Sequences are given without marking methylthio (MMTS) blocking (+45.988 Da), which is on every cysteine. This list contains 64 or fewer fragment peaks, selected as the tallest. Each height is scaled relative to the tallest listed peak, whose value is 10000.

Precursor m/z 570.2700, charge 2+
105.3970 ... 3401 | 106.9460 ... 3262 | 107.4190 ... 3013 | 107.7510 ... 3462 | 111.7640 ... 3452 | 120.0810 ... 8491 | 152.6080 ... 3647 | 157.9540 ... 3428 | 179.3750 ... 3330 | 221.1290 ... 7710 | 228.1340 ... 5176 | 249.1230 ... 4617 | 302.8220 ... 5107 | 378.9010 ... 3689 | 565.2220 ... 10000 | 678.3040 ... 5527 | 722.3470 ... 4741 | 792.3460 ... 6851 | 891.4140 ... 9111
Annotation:
ion	m/z
y5	565.2220
y8	891.4140
F immonium	120.0810
a2	221.1290
y7	792.3460
y6	678.3040
internal NL	228.1340
b2	249.1230
Potential peptides:
* FTVNLSGCPR	90%
Elemental formula: C48H78N14O14S2
Theoretical neutral mass: 1138.5263 Da
Precursor mass error: -0.8 ppm
Share of listed intensity explained: 59%
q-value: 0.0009
Protein's organism: Homo sapiens
Stretches of unproven order: F1-T2, S6-R10

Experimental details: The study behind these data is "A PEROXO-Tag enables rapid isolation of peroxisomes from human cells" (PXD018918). The analysed material came from Homo sapiens. The sample: strain: HEK293T; material: whole-cell lysate; extract: none (whole-cell digest); pool: Control-PEROXO and HA-PEROXO cells combined, high pH fractionated. Proteins were proteolysed with trypsin. Instrument for these spectra: Q Exactive HF-X.